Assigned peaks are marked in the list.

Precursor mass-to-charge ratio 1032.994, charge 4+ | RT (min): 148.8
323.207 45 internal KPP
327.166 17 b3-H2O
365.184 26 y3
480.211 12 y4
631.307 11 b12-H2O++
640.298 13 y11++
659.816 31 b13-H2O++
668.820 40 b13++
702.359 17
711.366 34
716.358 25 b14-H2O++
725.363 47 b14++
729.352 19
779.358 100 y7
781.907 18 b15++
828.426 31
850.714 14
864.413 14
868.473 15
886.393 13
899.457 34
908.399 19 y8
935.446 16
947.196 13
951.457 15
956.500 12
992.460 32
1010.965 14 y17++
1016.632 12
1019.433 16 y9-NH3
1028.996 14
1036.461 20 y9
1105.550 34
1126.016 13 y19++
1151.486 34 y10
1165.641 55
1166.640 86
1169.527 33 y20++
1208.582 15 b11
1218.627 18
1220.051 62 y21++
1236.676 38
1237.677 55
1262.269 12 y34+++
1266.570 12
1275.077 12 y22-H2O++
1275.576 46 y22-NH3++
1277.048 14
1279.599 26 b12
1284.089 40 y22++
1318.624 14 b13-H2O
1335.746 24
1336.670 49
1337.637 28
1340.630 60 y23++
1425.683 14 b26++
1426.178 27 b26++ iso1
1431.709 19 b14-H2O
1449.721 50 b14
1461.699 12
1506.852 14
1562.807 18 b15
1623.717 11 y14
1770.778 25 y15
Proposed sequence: ESKPPKPADEEAGIIQTSTEHIFSEQKDQEPTTDMSK [0.99]
PTMs: none
Calculated mass: 4127.9481 Da
Bonds covered: 19 of 36
Precursor neutral mass: 4127.947 Da

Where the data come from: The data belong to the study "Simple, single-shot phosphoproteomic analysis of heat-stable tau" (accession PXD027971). Species in the dataset: Macaca mulatta and Rattus norvegicus. Experimental condition: material: dorsolateral prefrontal cortex; time: 25.3 years of age; age group: aged; extract: heat-stable fraction, total lysate (unenriched). Digestion was done with trypsin. Spectra from Q Exactive.